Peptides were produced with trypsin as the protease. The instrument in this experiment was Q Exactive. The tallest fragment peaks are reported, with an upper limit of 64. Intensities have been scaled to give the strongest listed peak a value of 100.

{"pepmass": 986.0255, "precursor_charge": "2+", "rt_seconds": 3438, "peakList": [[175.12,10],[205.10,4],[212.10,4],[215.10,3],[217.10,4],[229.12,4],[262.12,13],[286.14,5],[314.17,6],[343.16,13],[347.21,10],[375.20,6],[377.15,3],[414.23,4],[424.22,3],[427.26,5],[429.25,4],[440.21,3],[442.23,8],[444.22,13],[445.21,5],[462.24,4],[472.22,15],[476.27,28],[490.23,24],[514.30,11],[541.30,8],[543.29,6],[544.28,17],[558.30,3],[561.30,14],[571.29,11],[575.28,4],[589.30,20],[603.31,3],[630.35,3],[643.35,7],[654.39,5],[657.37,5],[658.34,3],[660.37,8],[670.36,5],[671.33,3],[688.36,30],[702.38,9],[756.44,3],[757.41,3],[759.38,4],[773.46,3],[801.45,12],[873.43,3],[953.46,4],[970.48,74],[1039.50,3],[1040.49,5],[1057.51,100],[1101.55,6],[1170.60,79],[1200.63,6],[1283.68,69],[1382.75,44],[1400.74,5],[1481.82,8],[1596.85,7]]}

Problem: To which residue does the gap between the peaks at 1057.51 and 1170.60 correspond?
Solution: The observed gap, 113.09, agrees with the residue mass of leucine or isoleucine (L/I), 113.08.

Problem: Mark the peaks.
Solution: 175.12 -> y1; 476.27 -> y4; 759.38 -> y7; 873.43 -> y8; 970.48 -> y9; 1057.51 -> y10; 1170.60 -> y11; 1382.75 -> y13; 1481.82 -> y14; 1596.85 -> y15; 205.10 -> b2; 262.12 -> b3; 375.20 -> b4; 490.23 -> b5; 589.30 -> b6; 801.45 -> b8; 953.46 -> y9-NH3; 1039.50 -> y10-H2O; 1040.49 -> y10-NH3; 472.22 -> b5-H2O; 571.29 -> b6-H2O; 670.36 -> b7-H2O; 347.21 -> a4; 462.24 -> a5; 561.30 -> a6; 773.46 -> a8; 212.10 -> internal PN; 215.10 -> internal DV; 229.12 -> internal LD; 286.14 -> internal GLD; 314.17 -> internal DVV; 343.16 -> internal GGLD; 427.26 -> internal LDVV

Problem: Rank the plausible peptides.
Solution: FGGLDVVIISPNAPDAMVR - secure
Probably co-isolated: AGETVITVVGNLTSDPELR [z=2] - 514.30 -> y4; 1101.55 -> y10; 1200.63 -> y11; 1400.74 -> y13